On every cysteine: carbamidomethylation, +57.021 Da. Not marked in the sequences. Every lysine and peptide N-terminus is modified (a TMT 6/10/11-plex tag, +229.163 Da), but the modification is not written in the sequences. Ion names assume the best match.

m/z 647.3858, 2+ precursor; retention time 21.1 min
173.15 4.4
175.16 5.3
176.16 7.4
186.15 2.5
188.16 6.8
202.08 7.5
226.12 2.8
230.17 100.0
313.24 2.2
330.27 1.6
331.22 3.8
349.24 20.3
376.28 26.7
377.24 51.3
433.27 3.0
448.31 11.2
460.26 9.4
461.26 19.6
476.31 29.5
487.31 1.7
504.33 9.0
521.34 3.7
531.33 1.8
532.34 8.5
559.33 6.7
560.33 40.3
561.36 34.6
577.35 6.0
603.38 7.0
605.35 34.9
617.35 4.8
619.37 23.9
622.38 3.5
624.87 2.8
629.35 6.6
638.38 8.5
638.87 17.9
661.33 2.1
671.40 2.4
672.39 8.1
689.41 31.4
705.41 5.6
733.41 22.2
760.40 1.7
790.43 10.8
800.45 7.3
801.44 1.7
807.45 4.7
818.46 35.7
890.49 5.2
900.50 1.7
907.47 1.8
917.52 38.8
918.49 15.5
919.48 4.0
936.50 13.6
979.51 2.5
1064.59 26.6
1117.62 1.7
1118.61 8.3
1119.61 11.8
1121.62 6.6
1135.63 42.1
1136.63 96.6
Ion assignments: 376.28: y1; 504.33: y2; 561.36: y3; 689.41: y4; 818.46: y5; 917.52: y6; 377.24: b1; 476.31: b2; 605.35: b3; 733.41: b4; 790.43: b5; 918.49: b6; 487.31: y2-17; 671.40: y4-18; 672.39: y4-17; 800.45: y5-18; 801.44: y5-17; 349.24: a1; 448.31: a2; 577.35: a3; 705.41: a4; 890.49: a6; 638.38: prec-18^2; 638.87: prec-17^2; 230.17: cleaved tag
Call: FVEQGQK [0.90]
Formula: C53[13C]8H98N12[15N]2O16
Calculated mass: 1292.7494 Da
Mass error: +5.9 ppm
Explained intensity: 57%
Bond coverage: 6 of 6
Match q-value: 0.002
Protein: DNA polymerase III subunit gamma/tau (dnaX, A0A1Z3VZI7)
Position in protein: 303-309
Observed mass: 1292.757 Da

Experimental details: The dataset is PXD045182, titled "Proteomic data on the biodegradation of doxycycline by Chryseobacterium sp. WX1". The sample is from Chryseobacterium sp. P567. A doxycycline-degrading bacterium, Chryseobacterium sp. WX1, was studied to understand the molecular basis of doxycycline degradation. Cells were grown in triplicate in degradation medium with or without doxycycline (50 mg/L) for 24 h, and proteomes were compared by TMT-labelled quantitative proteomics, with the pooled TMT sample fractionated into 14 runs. Recorded for this sample: strain: WX1; material: cells; time: 24 h; medium: doxycycline degradation medium. Peptides were generated by digestion with trypsin. Which instrument and fragmentation? Orbitrap Exploris 480 and HCD.